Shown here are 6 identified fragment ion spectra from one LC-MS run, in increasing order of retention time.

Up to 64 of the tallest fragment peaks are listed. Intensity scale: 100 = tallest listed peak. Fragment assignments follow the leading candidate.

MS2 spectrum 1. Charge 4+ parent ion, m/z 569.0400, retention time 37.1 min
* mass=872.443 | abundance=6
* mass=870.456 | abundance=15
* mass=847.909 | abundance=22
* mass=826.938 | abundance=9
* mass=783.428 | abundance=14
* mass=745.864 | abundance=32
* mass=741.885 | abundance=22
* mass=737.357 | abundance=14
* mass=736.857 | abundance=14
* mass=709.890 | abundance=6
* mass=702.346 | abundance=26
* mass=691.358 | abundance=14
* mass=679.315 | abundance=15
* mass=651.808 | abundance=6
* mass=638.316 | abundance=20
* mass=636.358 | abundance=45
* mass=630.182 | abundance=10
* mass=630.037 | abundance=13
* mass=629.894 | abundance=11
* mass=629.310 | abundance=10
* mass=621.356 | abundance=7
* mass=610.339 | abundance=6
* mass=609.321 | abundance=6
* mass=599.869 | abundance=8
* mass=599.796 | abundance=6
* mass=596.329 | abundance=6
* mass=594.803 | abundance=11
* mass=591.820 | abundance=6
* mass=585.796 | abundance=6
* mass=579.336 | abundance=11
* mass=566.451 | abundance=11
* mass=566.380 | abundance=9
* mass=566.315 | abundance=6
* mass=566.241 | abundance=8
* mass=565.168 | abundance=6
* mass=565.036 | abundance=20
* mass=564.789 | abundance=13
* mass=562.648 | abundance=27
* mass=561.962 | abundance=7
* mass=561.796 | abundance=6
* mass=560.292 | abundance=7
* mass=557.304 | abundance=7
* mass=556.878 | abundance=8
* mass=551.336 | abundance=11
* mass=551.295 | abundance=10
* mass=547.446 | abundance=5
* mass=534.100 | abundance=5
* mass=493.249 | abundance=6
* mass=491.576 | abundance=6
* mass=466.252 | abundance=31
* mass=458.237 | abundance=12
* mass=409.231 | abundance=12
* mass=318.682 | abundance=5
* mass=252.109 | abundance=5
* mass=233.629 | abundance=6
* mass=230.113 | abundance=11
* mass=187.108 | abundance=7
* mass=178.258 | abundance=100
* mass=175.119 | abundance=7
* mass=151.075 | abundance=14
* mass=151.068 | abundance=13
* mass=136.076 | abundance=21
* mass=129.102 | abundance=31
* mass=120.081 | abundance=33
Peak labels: 175.12 -> y(1), 409.23 -> y(3), 466.25 -> y(4), 233.63 -> y(4)++, 579.34 -> y(5), 636.36 -> y(6), 318.68 -> y(6)++, 783.43 -> y(7), 870.46 -> y(8), 458.24 -> b(4), 594.80 -> b(11)++, 638.32 -> b(12)++, 702.35 -> b(13)++, 745.86 -> b(14)++, 847.91 -> b(16)++, 120.08 -> b(2)-NH3++, 585.80 -> b(11)-H2O++, 629.31 -> b(12)-H2O++, 736.86 -> b(14)-H2O++, 737.36 -> b(14)-NH3++, 564.79 -> precursor-NH3++++, 187.11 -> internal VS, 565.04 -> precursor-NH3++++ M+1
Possible identities:
1. RVSDSRLEASSSQSFGLGPHR: 99%
Explained intensity: 44%; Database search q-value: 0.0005; Species: Homo sapiens

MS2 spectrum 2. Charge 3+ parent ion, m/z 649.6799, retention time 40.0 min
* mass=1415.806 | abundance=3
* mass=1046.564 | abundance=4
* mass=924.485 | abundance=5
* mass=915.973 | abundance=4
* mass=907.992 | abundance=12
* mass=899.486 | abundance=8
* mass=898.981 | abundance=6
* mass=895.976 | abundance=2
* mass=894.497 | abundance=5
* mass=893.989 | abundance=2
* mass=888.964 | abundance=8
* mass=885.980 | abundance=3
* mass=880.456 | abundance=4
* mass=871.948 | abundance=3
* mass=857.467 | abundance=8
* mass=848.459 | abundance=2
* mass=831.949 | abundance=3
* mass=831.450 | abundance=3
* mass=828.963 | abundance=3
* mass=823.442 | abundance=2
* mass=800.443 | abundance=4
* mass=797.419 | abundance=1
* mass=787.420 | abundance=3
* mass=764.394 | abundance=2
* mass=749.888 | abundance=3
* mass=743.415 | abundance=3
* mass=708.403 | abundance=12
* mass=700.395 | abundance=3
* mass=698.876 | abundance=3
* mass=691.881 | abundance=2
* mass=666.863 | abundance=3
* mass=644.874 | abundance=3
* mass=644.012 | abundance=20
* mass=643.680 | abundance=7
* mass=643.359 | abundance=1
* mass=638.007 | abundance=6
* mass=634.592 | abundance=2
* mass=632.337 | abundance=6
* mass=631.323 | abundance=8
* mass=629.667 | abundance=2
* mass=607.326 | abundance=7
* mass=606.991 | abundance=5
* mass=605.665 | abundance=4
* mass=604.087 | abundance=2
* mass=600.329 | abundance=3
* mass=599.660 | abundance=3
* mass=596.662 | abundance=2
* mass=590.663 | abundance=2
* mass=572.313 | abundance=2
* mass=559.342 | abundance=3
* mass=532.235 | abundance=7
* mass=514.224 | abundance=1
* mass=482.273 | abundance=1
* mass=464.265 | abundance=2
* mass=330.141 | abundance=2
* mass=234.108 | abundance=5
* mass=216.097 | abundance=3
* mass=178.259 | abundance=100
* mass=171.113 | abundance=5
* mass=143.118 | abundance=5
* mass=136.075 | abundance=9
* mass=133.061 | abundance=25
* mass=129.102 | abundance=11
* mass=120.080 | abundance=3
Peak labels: 133.06 -> y(1), 234.11 -> y(2), 532.24 -> y(6), 831.45 -> y(15)++, 888.96 -> y(16)++, 924.49 -> y(17)++, 171.11 -> b(2), 1046.56 -> b(9), 1415.81 -> b(12), 708.40 -> b(12)++, 800.44 -> b(14)++, 828.96 -> b(15)++, 857.47 -> b(16)++, 907.99 -> b(17)++, 216.10 -> y(2)-H2O, 330.14 -> y(4)-H2O, 514.22 -> y(6)-H2O, 880.46 -> y(16)-NH3++, 915.97 -> y(17)-NH3++, 848.46 -> b(16)-H2O++, 898.98 -> b(17)-H2O++, 899.49 -> b(17)-NH3++, 143.12 -> a(2), 643.68 -> precursor-H2O+++, 644.01 -> precursor-NH3+++, 136.08 -> Y immonium, 831.95 -> y(15)++ M+1
Possible identities:
1. VADAKRYIEKIQPSGGTN: 99%
Explained intensity: 45%; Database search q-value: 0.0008; Species: Homo sapiens

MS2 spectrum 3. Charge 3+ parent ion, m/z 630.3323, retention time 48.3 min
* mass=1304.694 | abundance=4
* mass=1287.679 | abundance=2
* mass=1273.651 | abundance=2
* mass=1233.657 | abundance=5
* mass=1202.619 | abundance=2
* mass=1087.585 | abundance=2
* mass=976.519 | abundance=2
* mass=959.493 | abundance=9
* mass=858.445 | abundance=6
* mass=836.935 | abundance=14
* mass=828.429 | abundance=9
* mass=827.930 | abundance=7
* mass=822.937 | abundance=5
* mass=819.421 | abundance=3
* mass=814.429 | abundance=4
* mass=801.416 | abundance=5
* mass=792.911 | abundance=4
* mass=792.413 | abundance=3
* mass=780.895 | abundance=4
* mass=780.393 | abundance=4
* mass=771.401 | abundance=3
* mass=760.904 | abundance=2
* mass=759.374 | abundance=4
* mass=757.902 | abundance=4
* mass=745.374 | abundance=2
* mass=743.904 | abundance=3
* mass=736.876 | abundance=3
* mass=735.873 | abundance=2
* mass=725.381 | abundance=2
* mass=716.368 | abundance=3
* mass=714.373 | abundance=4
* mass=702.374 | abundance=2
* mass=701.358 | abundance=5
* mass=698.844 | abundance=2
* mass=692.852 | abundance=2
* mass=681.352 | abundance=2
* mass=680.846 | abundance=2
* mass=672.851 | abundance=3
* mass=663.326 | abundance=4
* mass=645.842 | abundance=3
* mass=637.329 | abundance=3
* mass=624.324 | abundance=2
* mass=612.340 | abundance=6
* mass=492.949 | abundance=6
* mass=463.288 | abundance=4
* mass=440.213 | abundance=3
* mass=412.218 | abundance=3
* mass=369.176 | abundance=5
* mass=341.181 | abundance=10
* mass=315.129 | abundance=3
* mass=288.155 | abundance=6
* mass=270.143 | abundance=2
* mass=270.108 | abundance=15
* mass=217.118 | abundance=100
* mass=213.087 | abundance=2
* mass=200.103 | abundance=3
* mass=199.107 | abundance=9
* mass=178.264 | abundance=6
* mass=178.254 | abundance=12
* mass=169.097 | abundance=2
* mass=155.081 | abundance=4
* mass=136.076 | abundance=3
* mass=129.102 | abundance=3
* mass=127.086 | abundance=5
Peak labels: 217.12 -> y(2), 288.16 -> y(3), 725.38 -> y(13)++, 760.90 -> y(14)++, 155.08 -> b(2), 270.11 -> b(3), 369.18 -> b(4), 440.21 -> b(5), 759.37 -> b(7), 858.45 -> b(8), 959.49 -> b(9), 1087.59 -> b(10), 1202.62 -> b(11), 1273.65 -> b(12), 637.33 -> b(12)++, 701.36 -> b(13)++, 757.90 -> b(14)++, 801.42 -> b(15)++, 836.94 -> b(16)++, 199.11 -> y(2)-H2O, 270.14 -> y(3)-H2O, 792.41 -> b(15)-H2O++, 792.91 -> b(15)-NH3++, 827.93 -> b(16)-H2O++, 828.43 -> b(16)-NH3++, 127.09 -> a(2), 341.18 -> a(4), 412.22 -> a(5), 624.32 -> precursor-H2O+++, 169.10 -> internal AP, 200.10 -> internal AQ, 213.09 -> internal PD, 315.13 -> internal DAQ, 136.08 -> Y immonium
Possible identities:
1. GPDVAYRVTKDAQLSAPT: 99%
Explained intensity: 70%; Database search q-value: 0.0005; Species: Homo sapiens

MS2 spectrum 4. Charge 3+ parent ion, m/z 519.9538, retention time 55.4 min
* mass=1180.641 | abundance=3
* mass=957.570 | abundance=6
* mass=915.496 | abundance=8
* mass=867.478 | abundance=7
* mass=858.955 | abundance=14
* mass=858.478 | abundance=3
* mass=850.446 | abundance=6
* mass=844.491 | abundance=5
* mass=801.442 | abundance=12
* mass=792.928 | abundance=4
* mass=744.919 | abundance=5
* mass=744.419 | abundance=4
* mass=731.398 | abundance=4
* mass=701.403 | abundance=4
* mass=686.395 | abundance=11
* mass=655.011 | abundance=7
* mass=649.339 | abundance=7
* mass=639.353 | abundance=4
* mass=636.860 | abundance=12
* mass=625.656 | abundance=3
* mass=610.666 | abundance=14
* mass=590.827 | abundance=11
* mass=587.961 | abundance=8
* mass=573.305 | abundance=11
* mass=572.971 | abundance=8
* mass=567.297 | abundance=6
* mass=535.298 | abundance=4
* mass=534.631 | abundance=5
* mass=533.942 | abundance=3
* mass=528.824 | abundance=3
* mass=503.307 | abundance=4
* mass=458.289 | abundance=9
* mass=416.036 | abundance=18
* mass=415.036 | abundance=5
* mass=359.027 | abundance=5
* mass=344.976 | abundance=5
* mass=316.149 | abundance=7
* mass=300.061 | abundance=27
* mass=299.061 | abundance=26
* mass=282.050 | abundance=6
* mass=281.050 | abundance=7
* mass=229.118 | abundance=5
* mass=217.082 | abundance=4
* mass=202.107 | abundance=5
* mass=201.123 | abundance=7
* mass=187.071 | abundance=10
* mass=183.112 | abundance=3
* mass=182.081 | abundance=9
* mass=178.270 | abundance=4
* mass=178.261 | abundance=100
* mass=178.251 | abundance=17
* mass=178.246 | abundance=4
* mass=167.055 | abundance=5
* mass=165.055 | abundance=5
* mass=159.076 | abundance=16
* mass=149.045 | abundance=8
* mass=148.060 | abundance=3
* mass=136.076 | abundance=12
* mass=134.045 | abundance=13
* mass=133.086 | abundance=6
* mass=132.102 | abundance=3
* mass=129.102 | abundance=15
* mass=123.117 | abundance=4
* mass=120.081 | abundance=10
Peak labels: 134.05 -> y(1), 731.40 -> y(6), 844.49 -> y(7), 957.57 -> y(8), 528.82 -> y(9)++, 636.86 -> y(11)++, 686.40 -> y(12)++, 187.07 -> b(2), 535.30 -> b(10)++, 159.08 -> a(2)
Possible identities:
1. DAVTDVIIKNNLKD: 90%
Explained intensity: 14%; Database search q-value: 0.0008

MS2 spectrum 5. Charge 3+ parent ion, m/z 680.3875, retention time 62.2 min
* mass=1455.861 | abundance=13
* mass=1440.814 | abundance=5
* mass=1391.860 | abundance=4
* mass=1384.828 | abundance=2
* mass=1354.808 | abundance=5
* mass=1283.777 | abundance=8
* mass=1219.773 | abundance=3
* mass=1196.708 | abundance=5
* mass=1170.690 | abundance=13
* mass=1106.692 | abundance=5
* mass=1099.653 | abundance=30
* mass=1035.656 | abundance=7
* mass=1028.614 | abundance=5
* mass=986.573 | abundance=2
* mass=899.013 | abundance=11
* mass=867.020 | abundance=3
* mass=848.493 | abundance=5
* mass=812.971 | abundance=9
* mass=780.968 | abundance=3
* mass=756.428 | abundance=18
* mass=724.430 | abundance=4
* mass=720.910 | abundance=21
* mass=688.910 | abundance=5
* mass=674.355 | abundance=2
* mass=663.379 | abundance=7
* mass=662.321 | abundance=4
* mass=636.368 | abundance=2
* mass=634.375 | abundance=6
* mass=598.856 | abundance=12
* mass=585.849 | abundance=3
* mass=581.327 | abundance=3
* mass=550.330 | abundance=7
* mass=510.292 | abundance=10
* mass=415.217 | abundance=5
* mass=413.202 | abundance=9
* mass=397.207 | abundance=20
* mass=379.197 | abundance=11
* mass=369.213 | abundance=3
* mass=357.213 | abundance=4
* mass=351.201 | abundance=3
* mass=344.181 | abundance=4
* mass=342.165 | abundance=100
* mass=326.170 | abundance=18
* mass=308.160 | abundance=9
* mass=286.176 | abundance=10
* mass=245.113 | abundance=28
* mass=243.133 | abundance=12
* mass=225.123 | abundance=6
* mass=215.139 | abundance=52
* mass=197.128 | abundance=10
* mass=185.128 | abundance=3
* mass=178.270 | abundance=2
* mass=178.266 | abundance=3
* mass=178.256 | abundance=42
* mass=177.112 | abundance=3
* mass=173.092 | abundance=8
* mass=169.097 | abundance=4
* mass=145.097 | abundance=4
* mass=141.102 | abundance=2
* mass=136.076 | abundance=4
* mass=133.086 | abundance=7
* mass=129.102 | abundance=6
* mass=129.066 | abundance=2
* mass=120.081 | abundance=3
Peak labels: 245.11 -> y(2), 342.17 -> y(3), 413.20 -> y(4), 1440.81 -> y(13), 720.91 -> y(13)++, 756.43 -> y(14)++, 812.97 -> y(15)++, 848.49 -> y(16)++, 899.01 -> y(17)++, 243.13 -> b(2), 344.18 -> b(3), 415.22 -> b(4), 663.38 -> y(12)-H2O++, 688.91 -> y(13)-CH4SO++, 724.43 -> y(14)-CH4SO++, 780.97 -> y(15)-CH4SO++, 225.12 -> b(2)-H2O, 326.17 -> b(3)-H2O, 397.21 -> b(4)-H2O, 510.29 -> b(5)-H2O, 581.33 -> b(6)-H2O, 215.14 -> a(2), 141.10 -> internal AP-CO, 145.10 -> internal TA-CO, 169.10 -> internal AP, 173.09 -> internal TA, 185.13 -> internal AL, 286.18 -> internal ITA, 357.21 -> internal TALA, 369.21 -> internal LAPS, 674.36 -> internal PSTM[Oxidation]KI
Possible identities:
1. EITALAPSTM[Oxidation]KIKIIAPPE: 90%
Explained intensity: 62%; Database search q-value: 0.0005

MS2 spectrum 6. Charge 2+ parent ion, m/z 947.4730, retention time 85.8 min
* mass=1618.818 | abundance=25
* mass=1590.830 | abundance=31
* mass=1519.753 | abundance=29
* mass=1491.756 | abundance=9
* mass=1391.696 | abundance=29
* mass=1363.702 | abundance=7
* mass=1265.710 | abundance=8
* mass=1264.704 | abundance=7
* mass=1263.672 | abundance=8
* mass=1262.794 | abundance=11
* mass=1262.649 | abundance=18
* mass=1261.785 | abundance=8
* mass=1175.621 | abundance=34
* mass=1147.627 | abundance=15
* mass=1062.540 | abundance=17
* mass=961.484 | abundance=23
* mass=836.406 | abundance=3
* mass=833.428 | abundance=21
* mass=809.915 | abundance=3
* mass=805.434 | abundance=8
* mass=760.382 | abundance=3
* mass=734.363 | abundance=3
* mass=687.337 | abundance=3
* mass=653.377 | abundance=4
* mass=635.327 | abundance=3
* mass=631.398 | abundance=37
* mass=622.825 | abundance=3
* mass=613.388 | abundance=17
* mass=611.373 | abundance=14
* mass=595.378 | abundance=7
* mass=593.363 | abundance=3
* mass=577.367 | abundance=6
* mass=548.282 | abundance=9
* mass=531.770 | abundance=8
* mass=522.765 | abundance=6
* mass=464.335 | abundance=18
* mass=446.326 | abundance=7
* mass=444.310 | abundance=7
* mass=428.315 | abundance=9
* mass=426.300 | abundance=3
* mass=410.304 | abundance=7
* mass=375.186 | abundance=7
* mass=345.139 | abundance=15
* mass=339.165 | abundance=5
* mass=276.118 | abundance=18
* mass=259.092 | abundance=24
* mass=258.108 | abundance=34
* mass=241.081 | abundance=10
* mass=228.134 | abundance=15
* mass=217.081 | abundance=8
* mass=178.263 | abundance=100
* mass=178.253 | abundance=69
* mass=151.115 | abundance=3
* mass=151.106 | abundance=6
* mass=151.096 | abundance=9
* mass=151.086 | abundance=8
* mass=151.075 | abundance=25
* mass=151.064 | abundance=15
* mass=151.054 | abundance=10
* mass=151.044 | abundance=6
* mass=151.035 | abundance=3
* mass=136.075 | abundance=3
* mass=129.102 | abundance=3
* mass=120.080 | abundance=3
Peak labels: 276.12 -> y(2), 375.19 -> y(3), 548.28 -> b(4), 734.36 -> b(5), 833.43 -> b(6), 961.48 -> b(7), 1062.54 -> b(8), 531.77 -> b(8)++, 1175.62 -> b(9), 1262.65 -> b(10), 1391.70 -> b(11), 1519.75 -> b(12), 760.38 -> b(12)++, 1618.82 -> b(13), 809.92 -> b(13)++, 258.11 -> y(2)-H2O, 259.09 -> y(2)-NH3, 522.77 -> b(8)-H2O++, 622.83 -> b(10)-H2O++, 687.34 -> b(11)-H2O++, 805.43 -> a(6), 1147.63 -> a(9), 1363.70 -> a(11), 1491.76 -> a(12), 1590.83 -> a(13), 345.14 -> internal SEQ, 136.08 -> Y immonium
Possible identities:
1. DYLRWVQTLSEQVQE: 99%
Explained intensity: 45%; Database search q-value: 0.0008; Species: Homo sapiens

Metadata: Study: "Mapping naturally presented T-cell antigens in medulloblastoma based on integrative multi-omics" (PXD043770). Sample origin: Homo sapiens. Keep in mind that nobody digested this sample with a protease before measuring it. Fragmentation by HCD; spectra measured on Orbitrap Fusion Lumos.